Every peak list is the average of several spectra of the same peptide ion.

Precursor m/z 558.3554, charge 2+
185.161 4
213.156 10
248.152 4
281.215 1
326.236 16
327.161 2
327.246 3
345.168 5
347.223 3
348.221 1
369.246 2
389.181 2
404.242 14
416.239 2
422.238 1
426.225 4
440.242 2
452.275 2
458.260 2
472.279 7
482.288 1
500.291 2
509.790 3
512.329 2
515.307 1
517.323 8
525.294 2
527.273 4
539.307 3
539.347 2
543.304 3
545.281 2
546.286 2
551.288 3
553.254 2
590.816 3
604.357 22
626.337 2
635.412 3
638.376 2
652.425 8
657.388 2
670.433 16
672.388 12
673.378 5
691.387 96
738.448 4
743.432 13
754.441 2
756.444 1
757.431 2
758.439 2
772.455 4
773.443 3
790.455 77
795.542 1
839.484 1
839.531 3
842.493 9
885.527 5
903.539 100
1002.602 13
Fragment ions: 185.16: a2; 213.16: b2; 248.15: y2; 326.24: b3; 345.17: int SSIG; 347.22: y3; 348.22: y3 isotope; 404.24: y4; 452.28: y9²⁺; 500.29: y5-NH3; 512.33: b5; 517.32: y5; 604.36: y6; 673.38: y7-H2O; 691.39: y7; 772.46: y8-H2O; 773.44: y8-NH3; 790.46: y8; 885.53: y9-H2O; 903.54: y9; 1002.60: y10
Leading candidate: LVLVSSIGVTK
Confidence: 0.99
Calculated mass: 1114.6962 Da
Explained intensity: 74%

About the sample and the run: The sample comes from Zea mays. MS2 fragmentation method: CID.